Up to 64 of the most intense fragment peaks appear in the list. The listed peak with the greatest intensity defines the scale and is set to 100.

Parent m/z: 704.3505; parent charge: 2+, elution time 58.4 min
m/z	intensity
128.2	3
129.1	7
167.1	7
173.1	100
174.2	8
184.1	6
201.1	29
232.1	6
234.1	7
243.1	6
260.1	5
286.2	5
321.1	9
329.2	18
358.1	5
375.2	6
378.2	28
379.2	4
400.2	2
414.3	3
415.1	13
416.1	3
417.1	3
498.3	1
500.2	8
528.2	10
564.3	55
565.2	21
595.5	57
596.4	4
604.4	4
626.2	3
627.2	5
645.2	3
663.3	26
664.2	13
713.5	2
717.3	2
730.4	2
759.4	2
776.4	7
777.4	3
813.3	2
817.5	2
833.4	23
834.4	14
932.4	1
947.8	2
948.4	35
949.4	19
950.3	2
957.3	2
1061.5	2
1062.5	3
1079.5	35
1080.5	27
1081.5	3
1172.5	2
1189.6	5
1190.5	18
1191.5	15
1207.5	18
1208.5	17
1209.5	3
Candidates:
- TVQMDGLVWGSSK | 99%
Formula: C61H98N16O20S; Monoisotopic mass: 1406.6864 Da; Precursor error: +0.0 ppm; Matched intensity: 82%; Bonds covered: 10 of 12; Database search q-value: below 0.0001; Observed mass: 1406.686 Da
Annotation: 234.1 = y2, 321.1 = y3, 378.2 = y4, 564.3 = y5, 663.3 = y6, 776.4 = y7, 833.4 = y8, 948.4 = y9, 1079.5 = y10, 1207.5 = y11, 201.1 = b2, 329.2 = b3, 129.1 = y1-H2O, 759.4 = y7-NH3, 1061.5 = y10-H2O, 1062.5 = y10-NH3, 1189.6 = y11-H2O, 1190.5 = y11-NH3, 595.5 = y11-H2O++, 184.1 = b2-NH3, 173.1 = a2, 379.2 = y4 13C, 565.2 = y5 13C, 664.2 = y6 13C, 777.4 = y7 13C, 834.4 = y8 13C, 949.4 = y9 13C, 1080.5 = y10 13C, 1191.5 = y11-NH3 13C, 1208.5 = y11 13C

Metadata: The sample is from Xenopus laevis. Recorded for this sample: material: egg extract; extract: biotinylated H3.3 N-terminal tail peptide pull-down, streptavidin beads. The digest was prepared with trypsin. Instrument and fragmentation method: Orbitrap Fusion, HCD. The fragment scans are low resolution (about ±0.5 m/z).